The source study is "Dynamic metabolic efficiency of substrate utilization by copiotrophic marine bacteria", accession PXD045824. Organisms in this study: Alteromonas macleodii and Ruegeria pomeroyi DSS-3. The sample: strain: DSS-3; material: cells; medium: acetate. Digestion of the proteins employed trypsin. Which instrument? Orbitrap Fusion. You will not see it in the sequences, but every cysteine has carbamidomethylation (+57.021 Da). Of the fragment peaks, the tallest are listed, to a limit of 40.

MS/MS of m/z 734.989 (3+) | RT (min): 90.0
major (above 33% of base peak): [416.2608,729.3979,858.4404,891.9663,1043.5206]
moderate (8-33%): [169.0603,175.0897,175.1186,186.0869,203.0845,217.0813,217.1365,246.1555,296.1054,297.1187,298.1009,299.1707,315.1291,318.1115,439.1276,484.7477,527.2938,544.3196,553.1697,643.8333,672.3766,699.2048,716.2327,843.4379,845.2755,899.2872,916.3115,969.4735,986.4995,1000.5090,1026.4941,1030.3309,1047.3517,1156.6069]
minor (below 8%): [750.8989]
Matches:
1) CYDNYEAMIGQEGQQGLAR: 0.99
Mods: only the fixed ones | Monoisotopic mass: 2201.9470 Da | Share of listed intensity explained: 83% | Species: Ruegeria pomeroyi | Precursor neutral mass: 2201.945 Da
Ion assignments: {"175.09": "internal AM-CO", "175.12": "y1", "186.09": "internal GQ", "203.08": "internal AM", "246.16": "y2", "296.11": "a2", "297.12": "internal GQE-H2O", "299.17": "internal IGQ", "315.13": "internal GQE", "416.26": "y4", "439.13": "b3", "484.75": "y9-H2O++", "527.29": "y5-NH3", "544.32": "y5", "553.17": "b4", "672.38": "y6", "699.20": "b5-NH3", "716.23": "b5", "729.40": "y7", "845.28": "b6", "858.44": "y8", "899.29": "b7-NH3", "916.31": "b7", "969.47": "y9-NH3", "986.50": "y9", "1026.49": "y10-NH3", "1030.33": "b8-NH3", "1043.52": "y10", "1047.35": "b8", "1156.61": "y11"}